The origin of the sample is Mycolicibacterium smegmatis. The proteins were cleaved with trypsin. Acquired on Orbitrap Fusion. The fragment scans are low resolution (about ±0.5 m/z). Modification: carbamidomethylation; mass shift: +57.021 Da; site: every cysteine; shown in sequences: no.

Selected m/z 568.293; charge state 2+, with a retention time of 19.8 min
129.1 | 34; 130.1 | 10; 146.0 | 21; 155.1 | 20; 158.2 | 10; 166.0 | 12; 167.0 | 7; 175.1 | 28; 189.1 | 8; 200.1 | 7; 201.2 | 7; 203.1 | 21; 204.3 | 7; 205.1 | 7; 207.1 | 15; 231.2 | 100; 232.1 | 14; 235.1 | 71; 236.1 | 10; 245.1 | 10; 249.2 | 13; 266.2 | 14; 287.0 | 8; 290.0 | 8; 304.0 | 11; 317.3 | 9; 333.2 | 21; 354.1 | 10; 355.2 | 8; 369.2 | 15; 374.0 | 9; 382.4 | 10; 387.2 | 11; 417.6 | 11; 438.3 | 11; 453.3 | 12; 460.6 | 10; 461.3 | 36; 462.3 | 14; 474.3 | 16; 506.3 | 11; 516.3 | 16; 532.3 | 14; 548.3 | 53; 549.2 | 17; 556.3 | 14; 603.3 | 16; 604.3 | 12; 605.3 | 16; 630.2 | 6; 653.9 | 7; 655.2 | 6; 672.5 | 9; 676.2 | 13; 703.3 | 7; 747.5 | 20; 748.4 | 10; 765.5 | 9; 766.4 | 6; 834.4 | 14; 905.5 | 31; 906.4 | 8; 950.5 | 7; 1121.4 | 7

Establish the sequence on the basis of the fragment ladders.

For precursor m/z 568.293 and charge 2+: neutral mass 1134.571 Da.

y ions, from the C-terminus, starting at water plus a proton (19.018):
y1 175.1: +156.1 = R
y3 369.2: +194.1 = possibly G + H, or P + P (order not shown)
y4 506.3: +137.1 = H
y5 605.3: +99.0 = V
y7 747.5: +142.2 = perhaps A + A
y8 834.4: +86.9 = S
y9 905.5: +71.1 = A
Intact peptide (MH+) less the final y ion: 230.1 = possibly D + D, or E + T, or M + V (order not shown)

The b-ion series, read from the N-terminus, with a start of 1.007 (one proton):
b2 231.2: +230.2 = possibly D + D, or E + T, or M + V (order not shown)
b 630.2: +399.0 = an unresolved gap

So far the sequence reads {230.2}AS{142.2}VH{194.1}R, with masses in place of the unread parts.

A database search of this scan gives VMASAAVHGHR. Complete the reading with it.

Gap 230.2 -> VM (230.109)
Gap 142.2 -> AA (142.074)
Gap 194.1 -> GH (194.080)
Total: 1134.572 Da calculated, 1134.571 Da from the precursor.

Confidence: confident, 99%
Matched peaks: 158.2 -> y(1)-NH3, 175.1 -> y(1), 203.1 -> a(2), 231.2 -> b(2), 369.2 -> y(3), 453.3 -> y(9) 2+, 506.3 -> y(4), 605.3 -> y(5), 630.2 -> b(7), 747.5 -> y(7), 748.4 -> y(7) M+1, 834.4 -> y(8), 905.5 -> y(9), 906.4 -> y(9) M+1